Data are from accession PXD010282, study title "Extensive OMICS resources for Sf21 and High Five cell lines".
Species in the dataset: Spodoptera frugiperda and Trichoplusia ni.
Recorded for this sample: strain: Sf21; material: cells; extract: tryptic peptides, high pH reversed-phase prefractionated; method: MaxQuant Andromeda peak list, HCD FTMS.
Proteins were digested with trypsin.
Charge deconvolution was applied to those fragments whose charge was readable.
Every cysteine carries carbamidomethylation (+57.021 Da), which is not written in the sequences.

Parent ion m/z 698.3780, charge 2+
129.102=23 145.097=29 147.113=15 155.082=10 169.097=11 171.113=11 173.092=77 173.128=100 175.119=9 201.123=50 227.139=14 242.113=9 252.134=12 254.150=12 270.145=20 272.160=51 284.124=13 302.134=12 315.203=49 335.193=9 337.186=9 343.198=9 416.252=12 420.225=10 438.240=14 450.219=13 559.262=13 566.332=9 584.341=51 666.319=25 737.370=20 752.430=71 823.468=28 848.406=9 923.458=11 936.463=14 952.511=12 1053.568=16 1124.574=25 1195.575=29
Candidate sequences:
* TAVATEAPAPATPAK [0.99]
PTMs: none; Elemental formula: C61H102N16O21; Calculated monoisotopic mass: 1394.7405 Da; Precursor error: +0.6 ppm; Cleavages seen: 10 of 14; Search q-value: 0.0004; Neutral mass: 1394.741 Da
Annotation: 147.113 is y1, 315.203 is y3, 416.252 is y4, 584.341 is y6, 752.430 is y8, 823.468 is y9, 952.511 is y10, 173.092 is b2, 272.160 is b3, 343.198 is b4, 129.102 is y1-18, 201.123 is y2-17, 566.332 is y6-18, 155.082 is b2-18, 254.150 is b3-18, 145.097 is a2, 169.097 is internal AP, 171.113 is internal AV, 252.134 is internal PAT-18, 270.145 is internal PAT, 284.124 is internal ATE-18, 302.134 is internal ATE, 337.186 is internal APAP